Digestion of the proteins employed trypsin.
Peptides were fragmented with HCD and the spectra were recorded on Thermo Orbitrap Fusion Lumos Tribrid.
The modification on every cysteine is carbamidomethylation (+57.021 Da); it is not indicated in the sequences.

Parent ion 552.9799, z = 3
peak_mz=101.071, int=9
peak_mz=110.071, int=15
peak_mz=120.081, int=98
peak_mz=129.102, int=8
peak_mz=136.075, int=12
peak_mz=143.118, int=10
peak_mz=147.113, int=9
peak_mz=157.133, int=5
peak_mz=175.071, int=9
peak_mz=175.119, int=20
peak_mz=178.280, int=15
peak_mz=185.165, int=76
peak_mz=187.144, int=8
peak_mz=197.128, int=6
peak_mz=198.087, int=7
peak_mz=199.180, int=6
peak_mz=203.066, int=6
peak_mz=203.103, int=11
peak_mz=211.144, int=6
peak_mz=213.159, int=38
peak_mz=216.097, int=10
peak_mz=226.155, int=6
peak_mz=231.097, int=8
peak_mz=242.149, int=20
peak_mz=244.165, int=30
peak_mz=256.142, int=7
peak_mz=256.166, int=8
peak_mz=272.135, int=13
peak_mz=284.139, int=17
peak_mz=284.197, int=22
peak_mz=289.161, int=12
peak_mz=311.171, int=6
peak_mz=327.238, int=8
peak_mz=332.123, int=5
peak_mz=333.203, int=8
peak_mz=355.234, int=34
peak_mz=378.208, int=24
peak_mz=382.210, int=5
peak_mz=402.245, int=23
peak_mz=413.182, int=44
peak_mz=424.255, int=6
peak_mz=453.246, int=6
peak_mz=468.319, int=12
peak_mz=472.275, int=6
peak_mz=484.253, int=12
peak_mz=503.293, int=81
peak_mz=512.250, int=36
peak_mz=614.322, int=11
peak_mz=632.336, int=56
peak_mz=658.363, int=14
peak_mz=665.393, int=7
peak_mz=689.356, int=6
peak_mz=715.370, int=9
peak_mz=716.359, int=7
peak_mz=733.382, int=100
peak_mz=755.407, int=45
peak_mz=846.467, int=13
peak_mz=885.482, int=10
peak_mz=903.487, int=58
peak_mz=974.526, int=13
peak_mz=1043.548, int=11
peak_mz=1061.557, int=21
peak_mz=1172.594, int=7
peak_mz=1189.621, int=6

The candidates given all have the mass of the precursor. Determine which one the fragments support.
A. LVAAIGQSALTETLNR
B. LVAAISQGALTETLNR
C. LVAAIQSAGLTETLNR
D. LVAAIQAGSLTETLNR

C - LVAAIQSAGLTETLNR. Matched fragment ions of the b and y series: 12 for A, 13 for B, 15 for C and 13 for D.

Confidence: 99%
Peak annotations: {"733.382": "y6", "503.293": "y4", "185.165": "a2", "903.487": "y8", "632.336": "y5", "213.159": "b2", "355.234": "b4", "402.245": "y3", "284.197": "b3", "1061.557": "y10", "175.119": "y1", "242.149": "internal IQ", "846.467": "y7", "272.135": "y2-NH3", "974.526": "y9", "468.319": "b5", "289.161": "y2", "614.322": "y5-H2O", "1043.548": "y10-H2O", "203.103": "internal TE-CO", "885.482": "y8-H2O", "216.097": "internal QS", "715.370": "y6-H2O", "101.071": "immonium Q", "327.238": "a4", "231.097": "internal TE", "256.166": "internal AAI", "716.359": "y6-NH3", "1172.594": "y11-NH3", "665.393": "b7-H2O", "198.087": "internal QS-H2O", "1189.621": "y11"}